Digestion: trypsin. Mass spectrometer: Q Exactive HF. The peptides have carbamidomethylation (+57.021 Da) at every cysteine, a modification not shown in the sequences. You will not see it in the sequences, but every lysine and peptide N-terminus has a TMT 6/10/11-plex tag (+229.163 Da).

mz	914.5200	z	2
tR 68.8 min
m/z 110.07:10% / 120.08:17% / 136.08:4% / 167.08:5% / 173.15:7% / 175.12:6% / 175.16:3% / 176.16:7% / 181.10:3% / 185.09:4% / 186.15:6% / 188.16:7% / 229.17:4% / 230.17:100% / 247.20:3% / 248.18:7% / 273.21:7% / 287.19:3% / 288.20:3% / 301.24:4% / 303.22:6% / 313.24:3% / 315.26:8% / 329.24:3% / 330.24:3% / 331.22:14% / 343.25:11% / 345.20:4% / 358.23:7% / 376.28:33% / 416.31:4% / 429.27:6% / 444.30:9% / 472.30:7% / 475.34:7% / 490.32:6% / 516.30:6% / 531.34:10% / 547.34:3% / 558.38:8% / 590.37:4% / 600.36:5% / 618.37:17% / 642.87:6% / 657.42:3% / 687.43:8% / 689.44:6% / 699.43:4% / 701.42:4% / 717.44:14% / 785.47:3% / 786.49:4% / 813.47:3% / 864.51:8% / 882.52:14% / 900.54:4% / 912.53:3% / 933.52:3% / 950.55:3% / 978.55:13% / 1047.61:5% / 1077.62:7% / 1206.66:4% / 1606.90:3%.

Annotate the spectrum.
120.08 Imm-F | 230.17 cleaved tag | 303.22 a1 | 331.22 b1 | 376.28 y1 | 416.31 a2 | 444.30 b2 | 475.34 y2 | 531.34 b3 | 558.38 y3-64 | 590.37 a4 | 600.36 b4-18 | 618.37 b4 | 687.43 y4-64 | 689.44 a5 | 699.43 b5-18 | 717.44 b5 | 864.51 b6 | 882.52 precursor-64(2+) | 900.54 y6-64 | 950.55 a7 | 978.55 b7 | 1077.62 b8 | 1206.66 b9

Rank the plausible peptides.
TLSSVFNVEM[+15.9949]VK
Est. probability: 99%

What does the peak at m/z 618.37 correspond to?
m/z 618.37 is labelled b4, which refers to the first 4 residues (TLSS), charge 1+.

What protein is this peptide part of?
ATP synthase mitochondrial F1 complex assembly factor 1 (Atpaf1, Q811I0), residues 139 to 150.

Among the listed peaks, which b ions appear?
b1, b2, b3, b4, b5, b6, b7, b8 and b9.